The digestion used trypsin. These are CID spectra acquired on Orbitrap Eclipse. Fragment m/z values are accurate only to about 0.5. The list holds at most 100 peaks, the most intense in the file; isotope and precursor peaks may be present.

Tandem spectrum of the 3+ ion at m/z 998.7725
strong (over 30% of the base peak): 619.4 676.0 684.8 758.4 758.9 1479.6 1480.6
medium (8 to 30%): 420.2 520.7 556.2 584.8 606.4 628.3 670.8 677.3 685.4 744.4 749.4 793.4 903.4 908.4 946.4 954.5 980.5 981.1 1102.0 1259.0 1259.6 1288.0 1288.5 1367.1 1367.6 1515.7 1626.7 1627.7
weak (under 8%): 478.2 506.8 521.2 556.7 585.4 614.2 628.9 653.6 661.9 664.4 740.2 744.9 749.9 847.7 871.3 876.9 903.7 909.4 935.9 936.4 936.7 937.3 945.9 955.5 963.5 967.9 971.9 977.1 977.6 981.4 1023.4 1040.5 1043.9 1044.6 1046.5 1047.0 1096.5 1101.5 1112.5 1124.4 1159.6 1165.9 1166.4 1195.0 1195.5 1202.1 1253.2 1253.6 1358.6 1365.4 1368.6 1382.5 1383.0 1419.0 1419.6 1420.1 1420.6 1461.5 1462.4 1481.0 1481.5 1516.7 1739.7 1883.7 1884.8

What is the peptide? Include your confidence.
{"[+304.2071]-DGEAPEHAGSLFPEETDDEADTDSR": "99%"}

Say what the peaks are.
b1 at 420.2, y4 at 478.2, b7++ at 520.7, b8++ at 556.2, b9++ at 584.8, b3 at 606.4, b10-H2O++ at 619.4, b10++ at 628.3, y6 at 664.4, b11-H2O++ at 676.0, b4 at 677.3, b11++ at 684.8, b12-H2O++ at 749.4, b12++ at 758.4, y7 at 793.4, b6 at 903.4, y8 at 908.4, y8 13C at 909.4, b15++ at 935.9, y9 at 1023.4, b7 at 1040.5, b17++ at 1043.9, y19++ at 1046.5, b18++ at 1101.5, y10 at 1124.4, y21++ at 1159.6, y22++ at 1195.0, y11 at 1253.6, b21++ at 1259.0, y24++ at 1288.5, b23++ at 1367.1, y12 at 1382.5, y13-H2O at 1461.5, y13-H2O 13C at 1462.4, y13 at 1479.6, y13 13C at 1480.6, b12 at 1515.7, b12 13C at 1516.7, y14 at 1626.7, y14 13C at 1627.7, y15 at 1739.7, y17 at 1883.7, y17 13C at 1884.8

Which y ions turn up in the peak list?
y4, y6, y7, y8, y9, y10, y11, y12, y13, y14, y15, y17, y19, y21, y22 and y24.

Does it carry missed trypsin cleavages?
Zero missed sites.